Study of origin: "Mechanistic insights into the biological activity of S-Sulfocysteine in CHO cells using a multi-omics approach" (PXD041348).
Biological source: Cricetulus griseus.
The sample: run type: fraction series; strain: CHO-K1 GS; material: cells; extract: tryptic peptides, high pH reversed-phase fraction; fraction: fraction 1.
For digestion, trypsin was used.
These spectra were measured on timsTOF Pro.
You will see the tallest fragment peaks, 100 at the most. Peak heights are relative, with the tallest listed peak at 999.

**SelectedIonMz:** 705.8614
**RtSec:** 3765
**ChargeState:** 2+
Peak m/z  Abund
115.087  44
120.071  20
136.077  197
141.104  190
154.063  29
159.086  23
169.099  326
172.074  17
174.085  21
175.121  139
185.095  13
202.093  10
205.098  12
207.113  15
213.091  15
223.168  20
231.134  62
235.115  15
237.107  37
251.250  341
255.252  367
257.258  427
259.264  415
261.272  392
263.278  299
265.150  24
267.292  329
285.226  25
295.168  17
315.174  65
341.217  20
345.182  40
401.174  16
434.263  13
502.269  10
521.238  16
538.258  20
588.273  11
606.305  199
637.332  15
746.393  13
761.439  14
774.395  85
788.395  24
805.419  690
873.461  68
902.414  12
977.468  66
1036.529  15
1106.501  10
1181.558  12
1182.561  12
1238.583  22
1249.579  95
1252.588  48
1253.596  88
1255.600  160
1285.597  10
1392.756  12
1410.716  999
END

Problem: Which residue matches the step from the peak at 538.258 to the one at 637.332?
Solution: For a gap of 99.074, the match is valine (V), with residue mass 99.068.

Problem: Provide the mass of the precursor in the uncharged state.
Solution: Multiplying (m/z − 1.00728) by 2 gives a neutral mass of 1409.708 Da.

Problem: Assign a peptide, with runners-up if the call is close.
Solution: [TMTpro]-EGDPAVYAER, 0.99

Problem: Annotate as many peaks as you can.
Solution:
136.08,Imm-Y
175.12,y1
434.26,b1
502.27,PAVYA internal
521.24,y4-NH3
538.26,y4
606.31,b3
637.33,y5
774.40,b5
788.40,y7-NH3
805.42,y7
873.46,b6
977.47,y9
1036.53,b7
1410.72,prec

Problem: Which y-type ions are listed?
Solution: y1, y4, y5, y7 and y9.

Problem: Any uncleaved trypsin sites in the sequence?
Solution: No, none.

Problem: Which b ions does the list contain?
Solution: b1, b3, b5, b6 and b7.

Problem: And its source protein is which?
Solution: Testin (Tes, A0A9J7KEE1), residues 272 to 281.